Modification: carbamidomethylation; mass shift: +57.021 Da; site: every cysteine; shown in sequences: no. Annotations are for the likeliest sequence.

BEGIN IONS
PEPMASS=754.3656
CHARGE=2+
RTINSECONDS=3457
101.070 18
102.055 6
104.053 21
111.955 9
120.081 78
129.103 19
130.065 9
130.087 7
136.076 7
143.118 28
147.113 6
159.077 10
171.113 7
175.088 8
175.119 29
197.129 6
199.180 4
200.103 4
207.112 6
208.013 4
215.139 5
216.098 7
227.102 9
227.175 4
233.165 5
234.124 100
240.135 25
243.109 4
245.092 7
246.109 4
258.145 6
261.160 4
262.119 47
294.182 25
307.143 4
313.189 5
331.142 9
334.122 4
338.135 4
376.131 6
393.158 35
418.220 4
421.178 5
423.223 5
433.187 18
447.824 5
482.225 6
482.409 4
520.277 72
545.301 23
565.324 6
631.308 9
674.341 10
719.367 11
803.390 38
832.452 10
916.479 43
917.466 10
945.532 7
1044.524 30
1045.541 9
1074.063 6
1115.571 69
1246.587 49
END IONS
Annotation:
  101.070 Imm-Q
  102.055 Imm-E
  104.053 Imm-M
  120.081 Imm-F
  175.119 y1
  200.103 AQ internal
  234.124 a2
  245.092 b2-NH3
  262.119 b2
  313.189 AQL internal
  331.142 MAQ internal
  376.131 b3-NH3
  393.158 b3
  545.301 y4
  674.341 y5
  803.390 y6
  916.479 y7
  1044.524 y8
  1115.571 y9
  1246.587 y10
Sequences that fit:
* NFMAQLEELQER, probability 0.99
PTMs: none
Error: +2.0 ppm
Share of listed intensity explained: 59%
Bond coverage: 8 of 11
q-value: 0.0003
Protein: AMP-binding protein (TPE_0470, S6A2U2)
Residues the ladder does not order: N1-F2, L9-E11
Probably co-isolated: GLSASFIIAQPEFK/2 at m/z 754.41, with y1 147.113, b2 171.113, b3 258.145, y2 294.182, y3 423.223, y4 520.277, y6 719.367, y7 832.452

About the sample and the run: The sample: organism: Treponema pedis; material: cell pellet. The peptides result from digestion with trypsin. The peptides were measured on Q Exactive.